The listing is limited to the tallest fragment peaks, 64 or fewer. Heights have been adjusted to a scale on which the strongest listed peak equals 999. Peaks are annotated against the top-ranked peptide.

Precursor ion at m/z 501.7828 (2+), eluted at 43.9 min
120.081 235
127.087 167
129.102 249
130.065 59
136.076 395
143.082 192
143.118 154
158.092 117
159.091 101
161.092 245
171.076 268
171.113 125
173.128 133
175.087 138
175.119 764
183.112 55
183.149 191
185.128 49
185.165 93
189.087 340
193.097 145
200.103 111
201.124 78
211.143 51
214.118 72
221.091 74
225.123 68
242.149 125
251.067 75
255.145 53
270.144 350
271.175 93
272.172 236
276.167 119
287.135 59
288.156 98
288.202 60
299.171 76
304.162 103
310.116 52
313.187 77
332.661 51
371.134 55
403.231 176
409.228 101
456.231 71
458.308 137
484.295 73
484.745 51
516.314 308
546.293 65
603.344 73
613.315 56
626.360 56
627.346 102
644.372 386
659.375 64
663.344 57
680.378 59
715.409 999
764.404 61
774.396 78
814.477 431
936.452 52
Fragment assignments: {"y1": 175.119, "y2": 304.162, "y3": 403.231, "y4": 516.314, "y5": 644.372, "y6": 715.409, "y7": 814.477, "b2": 189.087, "b3": 288.156, "y1-NH3": 158.092, "y2-NH3": 287.135, "y5-H2O": 626.360, "y5-NH3": 627.346, "b2-H2O": 171.076, "b3-H2O": 270.144, "a2": 161.092, "int VA-CO": 143.118, "int VA": 171.113, "int TV-CO": 173.128, "int TV-H2O": 183.112, "int AQ": 200.103, "int TV": 201.124, "int QL": 242.149, "int VAQ": 299.171, "int AQL": 313.187}
Putative peptide: STVAQLVER - 99%
Mods: none
Formula: C42H75N13O15
Monoisotopic mass: 1001.5506 Da
Mass error: +0.5 ppm
Share of listed intensity explained: 58%
Backbone bonds with an ion: 7 of 8
From protein: ATP synthase subunit alpha (PTSG_09890, F2UNF4)
Residues: 235-243
Neutral mass: 1001.551 Da
Residues whose order the peaks leave open: S1-T2

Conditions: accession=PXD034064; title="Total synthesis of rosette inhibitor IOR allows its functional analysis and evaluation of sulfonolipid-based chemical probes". The digest was prepared with trypsin.